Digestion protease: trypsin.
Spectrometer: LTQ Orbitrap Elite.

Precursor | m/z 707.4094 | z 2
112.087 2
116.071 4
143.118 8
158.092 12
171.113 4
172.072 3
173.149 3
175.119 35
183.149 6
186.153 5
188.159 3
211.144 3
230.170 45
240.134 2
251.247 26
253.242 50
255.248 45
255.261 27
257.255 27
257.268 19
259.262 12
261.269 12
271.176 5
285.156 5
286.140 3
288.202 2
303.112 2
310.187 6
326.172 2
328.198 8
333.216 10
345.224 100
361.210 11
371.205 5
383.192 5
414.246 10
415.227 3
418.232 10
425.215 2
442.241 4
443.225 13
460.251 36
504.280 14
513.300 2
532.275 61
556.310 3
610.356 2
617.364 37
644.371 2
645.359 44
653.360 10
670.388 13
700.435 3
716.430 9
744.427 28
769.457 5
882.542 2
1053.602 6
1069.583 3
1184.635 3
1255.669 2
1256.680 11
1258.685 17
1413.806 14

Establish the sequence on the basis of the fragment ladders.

Precursor m/z 707.4094, charge 2+, neutral mass 1412.804 Da.

y ladder, starting at 19.018 for water plus a proton, read from the C-terminus:
y1 175.119: +156.101 = R
y2 288.202: +113.083 = L/I
y3 345.224: +57.022 = G
y4 460.251: +115.027 = a mass that would fit D
y6 670.388: +210.137 = a gap that could be L/I + P
y7 769.457: +99.069 = V
y8 882.542: +113.085 = L/I
y10 1053.602: +171.060 = a gap that could be G + N
Subtract the last y ion from the whole peptide (MH+): 360.21 = M with the terminal +229.16

Starting from a proton (1.007), the b series reads from the N-terminus:
b1 361.210: +360.203 = M with the terminal +229.16
b2 418.232: +57.022 = G
b3 532.275: +114.043 = N
b4 645.359: +113.084 = L/I
b5 744.427: +99.068 = V
b? 1069.583: +325.156 = a stretch of undetermined residues
Delta (MH+ - H2O - last b): 326.22 = a stretch of undetermined residues

From these steps alone: (tmt)-MGNLV<gap 210.137><gap 115.027>GLR. Any L could be I.

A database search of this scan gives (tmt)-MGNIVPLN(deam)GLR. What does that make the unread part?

The gap of 210.137 is PL, calculated 210.137.
The gap of 115.027 is N(deam), calculated 115.027.
Calculated mass 1412.801 Da; observed 1412.804 Da.

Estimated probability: 99%
Peak identities: {"immonium R-17": 112.09, "int(GL-28)": 143.12, "y1-17": 158.09, "int(GL)": 171.11, "int(GN)": 172.07, "y1": 175.12, "int(PL-28)": 183.15, "int(PL)": 211.14, "cleaved tag": 230.17, "y2-17": 271.18, "int(GNI)": 285.16, "int(LN(deam)G)": 286.14, "y2": 288.20, "int(PLN(deam))": 326.17, "y3-17": 328.20, "a1": 333.22, "y3": 345.22, "b1": 361.21, "int(PLN(deam)G)": 383.19, "b2": 418.23, "y4-18": 442.24, "y4-17": 443.23, "y4": 460.25, "a3": 504.28, "b3": 532.28, "y5-17": 556.31, "a4": 617.36, "b4": 645.36, "y6-17": 653.36, "y6": 670.39, "a5": 716.43, "b5": 744.43, "y7": 769.46, "y8": 882.54, "y10": 1053.60, "b8": 1069.58, "precursor": 1413.81}